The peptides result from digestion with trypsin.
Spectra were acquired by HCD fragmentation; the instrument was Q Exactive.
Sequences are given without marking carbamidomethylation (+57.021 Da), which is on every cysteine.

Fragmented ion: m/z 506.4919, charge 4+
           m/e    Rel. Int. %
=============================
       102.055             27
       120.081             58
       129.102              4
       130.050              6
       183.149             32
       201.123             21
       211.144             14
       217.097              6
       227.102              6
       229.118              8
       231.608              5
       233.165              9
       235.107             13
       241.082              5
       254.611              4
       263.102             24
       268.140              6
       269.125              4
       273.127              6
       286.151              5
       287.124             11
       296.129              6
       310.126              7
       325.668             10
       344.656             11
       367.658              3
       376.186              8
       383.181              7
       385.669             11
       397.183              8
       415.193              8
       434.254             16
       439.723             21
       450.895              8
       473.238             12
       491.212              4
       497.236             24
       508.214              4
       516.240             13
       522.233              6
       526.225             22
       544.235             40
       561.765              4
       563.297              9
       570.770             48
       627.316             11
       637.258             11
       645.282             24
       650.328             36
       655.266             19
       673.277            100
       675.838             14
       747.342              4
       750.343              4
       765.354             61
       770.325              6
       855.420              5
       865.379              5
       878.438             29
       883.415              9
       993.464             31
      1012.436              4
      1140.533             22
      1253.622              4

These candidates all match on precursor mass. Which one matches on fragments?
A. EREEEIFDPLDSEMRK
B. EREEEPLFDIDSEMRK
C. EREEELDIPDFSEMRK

Chosen: B (EREEEPLFDIDSEMRK).

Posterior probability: 99%
Annotation: 102.055 -> a1, 120.081 -> immonium F, 129.102 -> y1-H2O, 183.149 -> int PL-CO, 201.123 -> int DI-CO, 211.144 -> int PL, 227.102 -> int EP, 229.118 -> int DI, 235.107 -> int FD-CO, 263.102 -> int FD, 268.140 -> b2-H2O, 269.125 -> b2-NH3, 286.151 -> b2, 325.668 -> y5^2, 376.186 -> int LFD, 383.181 -> y6^2, 385.669 -> b6^2, 397.183 -> b3-H2O, 415.193 -> b3, 434.254 -> y3, 439.723 -> y7^2, 450.895 -> y11^3, 473.238 -> int PLFD, 491.212 -> int FDID, 497.236 -> y8^2, 516.240 -> a4, 526.225 -> b4-H2O, 544.235 -> b4, 561.765 -> y9-H2O^2, 563.297 -> y4, 570.770 -> y9^2, 627.316 -> y10^2, 645.282 -> a5, 650.328 -> y5, 655.266 -> b5-H2O, 673.277 -> b5, 675.838 -> y11^2, 747.342 -> y6-H2O, 765.354 -> y6, 770.325 -> b6, 855.420 -> a7, 878.438 -> y7, 883.415 -> b7, 993.464 -> y8, 1140.533 -> y9, 1253.622 -> y10